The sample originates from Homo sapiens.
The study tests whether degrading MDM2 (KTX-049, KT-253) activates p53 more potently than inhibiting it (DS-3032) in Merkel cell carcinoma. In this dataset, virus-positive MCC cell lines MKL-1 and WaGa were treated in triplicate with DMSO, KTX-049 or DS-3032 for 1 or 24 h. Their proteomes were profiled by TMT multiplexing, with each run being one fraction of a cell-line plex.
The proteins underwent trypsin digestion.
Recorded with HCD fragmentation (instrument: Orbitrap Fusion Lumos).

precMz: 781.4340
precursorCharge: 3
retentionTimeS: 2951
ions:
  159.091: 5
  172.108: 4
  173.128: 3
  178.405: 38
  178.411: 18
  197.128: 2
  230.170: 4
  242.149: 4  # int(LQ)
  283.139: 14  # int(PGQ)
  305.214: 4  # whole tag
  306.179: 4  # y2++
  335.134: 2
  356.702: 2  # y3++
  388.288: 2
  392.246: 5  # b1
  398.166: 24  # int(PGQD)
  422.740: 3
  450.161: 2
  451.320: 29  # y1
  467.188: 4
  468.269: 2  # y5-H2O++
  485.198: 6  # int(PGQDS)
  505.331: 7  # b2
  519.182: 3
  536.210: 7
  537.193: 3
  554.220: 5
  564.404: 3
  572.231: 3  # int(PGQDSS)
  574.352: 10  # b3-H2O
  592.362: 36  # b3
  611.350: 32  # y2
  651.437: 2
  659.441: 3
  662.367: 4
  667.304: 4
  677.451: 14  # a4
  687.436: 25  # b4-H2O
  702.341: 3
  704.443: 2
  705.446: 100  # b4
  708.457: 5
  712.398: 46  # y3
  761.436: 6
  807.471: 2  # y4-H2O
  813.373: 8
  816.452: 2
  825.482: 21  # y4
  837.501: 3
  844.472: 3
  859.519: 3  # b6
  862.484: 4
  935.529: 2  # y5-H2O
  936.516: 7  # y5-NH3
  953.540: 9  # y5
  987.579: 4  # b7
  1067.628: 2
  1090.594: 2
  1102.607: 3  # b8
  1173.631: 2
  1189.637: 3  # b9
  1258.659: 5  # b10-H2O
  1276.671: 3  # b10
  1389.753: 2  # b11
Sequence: [TMTpro]-SISIPGQDSSLQLTC[Carbamidomethyl]K[TMTpro]
Posterior probability: 99%
Other candidates: none in contention
Molecular formula: C88[13C]14H174N22[15N]4O33S
Calculated mass: 2341.2808 Da
Precursor error: -0.3 ppm
Intensity explained: 72%
Backbone bonds with an ion: 14 of 15
Source protein: Early estrogen-induced gene 1 protein (EEIG1, Q5T9C2)
Location: 161-176
Protein's organism: Homo sapiens
Observed mass: 2341.280 Da